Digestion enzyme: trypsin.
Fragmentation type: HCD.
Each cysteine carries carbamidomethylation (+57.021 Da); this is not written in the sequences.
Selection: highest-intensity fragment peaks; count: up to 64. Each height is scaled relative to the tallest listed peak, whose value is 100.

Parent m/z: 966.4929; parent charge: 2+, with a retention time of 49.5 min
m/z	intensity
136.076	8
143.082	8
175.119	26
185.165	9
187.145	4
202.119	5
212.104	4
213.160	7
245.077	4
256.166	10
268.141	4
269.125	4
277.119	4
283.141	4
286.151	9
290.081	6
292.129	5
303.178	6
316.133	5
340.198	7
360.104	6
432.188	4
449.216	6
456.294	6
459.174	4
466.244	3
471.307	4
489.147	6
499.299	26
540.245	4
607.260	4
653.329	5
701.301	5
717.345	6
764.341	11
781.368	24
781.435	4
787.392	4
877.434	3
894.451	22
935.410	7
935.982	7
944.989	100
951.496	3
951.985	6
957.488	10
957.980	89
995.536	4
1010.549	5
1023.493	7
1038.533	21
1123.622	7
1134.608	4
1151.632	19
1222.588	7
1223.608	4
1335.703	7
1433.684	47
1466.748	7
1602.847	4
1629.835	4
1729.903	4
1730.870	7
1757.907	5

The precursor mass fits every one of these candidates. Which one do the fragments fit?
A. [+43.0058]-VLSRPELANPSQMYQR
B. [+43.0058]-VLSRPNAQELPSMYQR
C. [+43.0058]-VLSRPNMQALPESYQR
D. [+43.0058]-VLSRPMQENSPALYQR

The answer is B, [+43.0058]-VLSRPNAQELPSMYQR.

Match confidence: near certain, 99%
Fragment matches: 957.980 prec-NH3++ | 1433.684 y12 | 175.119 y1 | 499.299 b4 | 781.368 y6 | 894.451 y7 | 1038.533 b9 | 764.341 y6-NH3 | 957.488 prec-H2O++ | 256.166 b2 | 286.151 y2-NH3 | 143.082 b1 | 136.076 immonium Y | 1023.493 y8 | 1335.703 b12 | 1222.588 y10 | 1466.748 b13 | 303.178 y2 | 717.345 y12++ | 449.216 y3-NH3 | 292.129 int YQ | 316.133 int PSM | 653.329 int PNAQEL | 781.435 b7 | 212.104 int PN | 283.141 int PNA | 471.307 a4 | 540.245 int PNAQE | 466.244 y3